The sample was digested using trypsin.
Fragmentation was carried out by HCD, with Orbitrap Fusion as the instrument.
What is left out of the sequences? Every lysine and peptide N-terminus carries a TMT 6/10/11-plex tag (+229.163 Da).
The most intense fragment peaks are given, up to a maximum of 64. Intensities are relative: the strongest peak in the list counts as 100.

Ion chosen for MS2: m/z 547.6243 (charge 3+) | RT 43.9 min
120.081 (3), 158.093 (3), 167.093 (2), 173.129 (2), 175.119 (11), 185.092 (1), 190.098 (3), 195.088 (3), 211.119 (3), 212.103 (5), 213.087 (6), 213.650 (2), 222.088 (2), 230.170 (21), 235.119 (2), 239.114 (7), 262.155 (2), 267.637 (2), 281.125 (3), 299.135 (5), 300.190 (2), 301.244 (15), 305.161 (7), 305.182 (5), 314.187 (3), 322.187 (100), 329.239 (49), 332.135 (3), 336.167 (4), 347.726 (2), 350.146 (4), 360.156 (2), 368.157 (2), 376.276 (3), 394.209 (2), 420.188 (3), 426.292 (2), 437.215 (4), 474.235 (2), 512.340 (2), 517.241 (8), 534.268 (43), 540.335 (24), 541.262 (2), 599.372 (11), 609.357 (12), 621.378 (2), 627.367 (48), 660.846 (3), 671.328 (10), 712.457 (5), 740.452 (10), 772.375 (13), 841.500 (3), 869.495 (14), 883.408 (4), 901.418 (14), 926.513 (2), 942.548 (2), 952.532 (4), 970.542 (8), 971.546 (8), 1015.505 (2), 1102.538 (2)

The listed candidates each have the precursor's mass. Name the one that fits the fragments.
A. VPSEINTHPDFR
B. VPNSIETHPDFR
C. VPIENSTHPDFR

B

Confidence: 99%
Peak identities:
120.081  imm F
158.093  y1-NH3
175.119  y1
185.092  int. PD-CO
211.119  int. TH-CO
212.103  int. PN
213.087  int. PD
230.170  tag ion
235.119  int. HP
239.114  int. TH
267.637  y4²⁺
281.125  int. PNS-H2O
299.135  int. PNS
301.244  a1
305.161  y2-NH3
322.187  y2
329.239  b1
336.167  y5²⁺
350.146  int. HPD
360.156  int. PDF
368.157  int. ETH
420.188  y3-NH3
426.292  b2
437.215  y3
512.340  a3
517.241  y4-NH3
534.268  y4
540.335  b3
541.262  int. PNSIE
599.372  a4
609.357  b4-H2O
627.367  b4
671.328  y5
712.457  a5
740.452  b5
772.375  y6
841.500  a6
869.495  b6
883.408  y7-H2O
901.418  y7
942.548  a7
952.532  b7-H2O
970.542  b7
971.546  b7 M+1